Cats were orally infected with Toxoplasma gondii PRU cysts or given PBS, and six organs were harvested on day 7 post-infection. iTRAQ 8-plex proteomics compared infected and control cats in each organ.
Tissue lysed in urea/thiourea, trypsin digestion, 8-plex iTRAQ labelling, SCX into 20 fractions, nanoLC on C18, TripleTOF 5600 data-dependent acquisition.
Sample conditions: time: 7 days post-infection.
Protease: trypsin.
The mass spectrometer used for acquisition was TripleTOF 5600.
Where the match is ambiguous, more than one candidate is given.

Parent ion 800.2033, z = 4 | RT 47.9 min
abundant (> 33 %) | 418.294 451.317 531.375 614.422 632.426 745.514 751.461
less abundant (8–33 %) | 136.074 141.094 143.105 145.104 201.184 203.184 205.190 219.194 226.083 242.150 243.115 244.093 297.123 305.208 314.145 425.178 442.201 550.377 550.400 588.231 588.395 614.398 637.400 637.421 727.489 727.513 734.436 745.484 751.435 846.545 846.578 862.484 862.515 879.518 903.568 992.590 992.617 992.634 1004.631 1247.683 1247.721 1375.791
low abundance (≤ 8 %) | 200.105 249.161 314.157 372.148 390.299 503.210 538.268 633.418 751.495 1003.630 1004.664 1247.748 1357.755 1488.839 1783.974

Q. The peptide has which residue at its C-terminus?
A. It is lysine (K).

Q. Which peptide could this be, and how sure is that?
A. (itraq8)-IITITGTQDQIQNAQYLLQNSVK(itraq8) (confidence 99%)

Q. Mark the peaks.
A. 451.317 (y1); 418.294 (b1); 632.426 (b3); 531.375 (b2); 614.422 (b3-H2O); 751.461 (y4); 745.514 (b4); 550.377 (y2); 846.545 (b5); 637.421 (y3); 879.518 (y5); 136.074 (imm Y); 314.145 (int QNA); 244.093 (int QD); 242.150 (int QI); 1375.791 (b10); 862.484 (y5-NH3); 727.513 (b4-H2O); 903.568 (b6); 1004.631 (b7); 1247.721 (b9); 734.436 (y10++); 992.617 (y6); 442.201 (int QNAQ); 372.148 (int QDQ); 1357.755 (b10-H2O); 1783.974 (b14-H2O); 1488.839 (b11); 390.299 (a1)

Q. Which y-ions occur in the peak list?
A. y1, y2, y3, y4, y5, y6 and y10.

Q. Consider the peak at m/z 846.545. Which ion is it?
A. m/z 846.545: b5, the first 5 residues (IITIT), charge 1+.